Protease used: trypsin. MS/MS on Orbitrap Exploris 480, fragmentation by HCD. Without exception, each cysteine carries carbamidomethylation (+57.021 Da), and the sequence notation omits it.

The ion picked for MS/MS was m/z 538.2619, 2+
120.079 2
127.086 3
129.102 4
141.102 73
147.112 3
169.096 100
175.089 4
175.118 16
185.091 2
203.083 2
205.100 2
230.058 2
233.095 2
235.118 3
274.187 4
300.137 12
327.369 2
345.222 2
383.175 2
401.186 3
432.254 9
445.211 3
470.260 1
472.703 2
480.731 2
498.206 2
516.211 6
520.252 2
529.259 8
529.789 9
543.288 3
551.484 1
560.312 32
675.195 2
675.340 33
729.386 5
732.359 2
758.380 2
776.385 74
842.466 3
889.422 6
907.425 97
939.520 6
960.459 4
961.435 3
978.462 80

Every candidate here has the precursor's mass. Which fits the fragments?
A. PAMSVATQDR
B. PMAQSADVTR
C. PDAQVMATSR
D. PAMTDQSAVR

D

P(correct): 99%
Ions assigned: y_1 at 175.118 | y_2 at 274.187 | y_3 at 345.222 | y_4 at 432.254 | y_5 at 560.312 | y_6 at 675.340 | y_7 at 776.385 | y_8 at 907.425 | y_9 at 978.462 | b_2 at 169.096 | b_3 at 300.137 | b_4 at 401.186 | b_5 at 516.211 | y_5-17 at 543.288 | y_7-18 at 758.380 | y_8-18 at 889.422 | y_8-18(2+) at 445.211 | y_9-18 at 960.459 | y_9-17 at 961.435 | y_9-18(2+) at 480.731 | b_4-18 at 383.175 | a_2 at 141.102 | precursor-18(2+) at 529.259 | internal AM-28 at 175.089 | internal AM at 203.083 | internal MT-28 at 205.100 | internal MT at 233.095